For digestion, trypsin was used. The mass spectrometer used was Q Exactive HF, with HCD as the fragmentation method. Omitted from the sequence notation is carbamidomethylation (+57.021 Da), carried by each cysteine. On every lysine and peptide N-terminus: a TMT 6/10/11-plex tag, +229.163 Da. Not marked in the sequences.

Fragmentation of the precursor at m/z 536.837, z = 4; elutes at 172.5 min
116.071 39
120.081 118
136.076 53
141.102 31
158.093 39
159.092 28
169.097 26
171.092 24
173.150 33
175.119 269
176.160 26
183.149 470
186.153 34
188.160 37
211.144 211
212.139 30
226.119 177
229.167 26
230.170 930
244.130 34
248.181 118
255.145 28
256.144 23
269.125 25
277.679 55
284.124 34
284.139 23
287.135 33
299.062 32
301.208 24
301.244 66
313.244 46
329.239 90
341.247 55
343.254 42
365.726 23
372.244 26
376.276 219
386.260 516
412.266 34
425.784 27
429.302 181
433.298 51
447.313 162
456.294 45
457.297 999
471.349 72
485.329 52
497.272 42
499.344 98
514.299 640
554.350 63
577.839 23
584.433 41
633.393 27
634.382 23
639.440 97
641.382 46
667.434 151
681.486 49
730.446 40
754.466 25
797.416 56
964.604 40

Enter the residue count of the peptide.
Length: 16 residues.

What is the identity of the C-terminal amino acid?
R (arginine).

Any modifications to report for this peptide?
None.

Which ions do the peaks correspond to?
y1 +R = 175.119, y4 +PIE = 514.299, y7 +PAD = 797.416, y8^2 +K = 577.839, y9^2 +I = 634.382, b1 +V = 329.239, b2 +G = 386.260, b3 +A = 457.297, b4 +P = 554.350, b5 +L = 667.434, y1-17 = 158.093, y2-17 = 287.135, y4-17 = 497.272, y11-18^2 = 730.446, a1 = 301.244, a3 = 429.302, a5 = 639.440, int. AP-28 = 141.102, int. AP = 169.097, int. PL-28 = 183.149, int. PL = 211.144, int. GAP = 226.119, int. PAD = 284.124, int. IK = 471.349, int. IIK = 584.433, int. KPAD = 641.382, int. PIIK = 681.486, whole tag = 230.170

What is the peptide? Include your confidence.
VGAPLPIIKPADPIER, probability 99%

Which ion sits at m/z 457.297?
The signal at m/z 457.297 corresponds to b3, namely the first 3 residues (VGA), charge 1+.